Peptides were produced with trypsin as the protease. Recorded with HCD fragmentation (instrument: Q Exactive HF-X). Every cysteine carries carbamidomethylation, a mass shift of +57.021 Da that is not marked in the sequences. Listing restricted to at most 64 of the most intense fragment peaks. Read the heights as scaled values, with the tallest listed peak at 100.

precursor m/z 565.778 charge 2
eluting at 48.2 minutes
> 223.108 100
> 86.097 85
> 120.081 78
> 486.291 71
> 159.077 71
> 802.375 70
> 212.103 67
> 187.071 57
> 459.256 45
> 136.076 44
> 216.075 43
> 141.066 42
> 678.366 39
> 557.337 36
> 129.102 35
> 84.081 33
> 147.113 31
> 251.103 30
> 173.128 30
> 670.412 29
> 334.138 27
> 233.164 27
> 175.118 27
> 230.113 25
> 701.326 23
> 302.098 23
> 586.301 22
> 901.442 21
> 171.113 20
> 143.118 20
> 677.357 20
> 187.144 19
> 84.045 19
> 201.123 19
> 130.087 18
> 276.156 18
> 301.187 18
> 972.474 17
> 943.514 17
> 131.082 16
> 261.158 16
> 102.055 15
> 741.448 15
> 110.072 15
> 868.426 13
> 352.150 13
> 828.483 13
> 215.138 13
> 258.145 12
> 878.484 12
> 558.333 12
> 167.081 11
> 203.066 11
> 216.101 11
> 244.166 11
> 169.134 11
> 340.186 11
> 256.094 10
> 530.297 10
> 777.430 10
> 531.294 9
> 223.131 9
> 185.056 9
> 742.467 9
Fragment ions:
175.118: y1
586.301: y4
701.326: y5
802.375: y6
901.442: y7
972.474: y8
159.077: b2
230.113: b3
141.066: b2-H2O
212.103: b3-H2O
131.082: a2
258.145: internal-SAV
120.081: Imm-F
136.076: Imm-Y
Suggested sequence: ASAVTDFYTR (0.99)
Modifications: none; Molecular formula: C50H75N13O17; Calculated monoisotopic mass: 1129.5404 Da; Share of listed intensity explained: 31%; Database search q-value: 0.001; Neutral mass: 1129.541 Da